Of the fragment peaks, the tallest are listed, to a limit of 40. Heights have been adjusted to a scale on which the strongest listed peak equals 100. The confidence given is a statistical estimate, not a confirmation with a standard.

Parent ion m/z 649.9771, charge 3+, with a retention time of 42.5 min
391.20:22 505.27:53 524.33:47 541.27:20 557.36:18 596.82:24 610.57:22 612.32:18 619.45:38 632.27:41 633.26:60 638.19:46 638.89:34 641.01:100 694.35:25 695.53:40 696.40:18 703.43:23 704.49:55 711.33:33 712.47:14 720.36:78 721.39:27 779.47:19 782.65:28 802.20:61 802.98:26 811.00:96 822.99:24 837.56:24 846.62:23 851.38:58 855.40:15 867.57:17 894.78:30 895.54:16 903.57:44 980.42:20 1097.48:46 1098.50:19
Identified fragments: {"y3": 391.20, "y4": 505.27, "y5": 633.26, "y6": 720.36, "y7": 851.38, "y8": 980.42, "y11++": 619.45, "y13++": 704.49, "y15++": 782.65, "y16++": 811.00, "y17++": 846.62, "y18++": 903.57, "b7": 541.27, "b8": 612.32, "b9": 711.33, "b11": 855.40, "b13": 1097.48, "b17++": 779.47, "b18++": 822.99, "b9-NH3": 694.35, "b9 isotope": 712.47, "y6 isotope": 721.39, "b13 isotope": 1098.50}
Match: AANAGGVAVSGLEMSQNSER - near certain, 99%
PTMs: none | Monoisotopic mass: 1946.9116 Da | Matched intensity: 59% | Bond coverage: 15 of 19 | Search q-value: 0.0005 | Observed mass: 1946.909 Da

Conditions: Protease used: trypsin. Instrument: LTQ Orbitrap Velos (fragmentation by CID). Fragment m/z values are accurate only to about 0.5.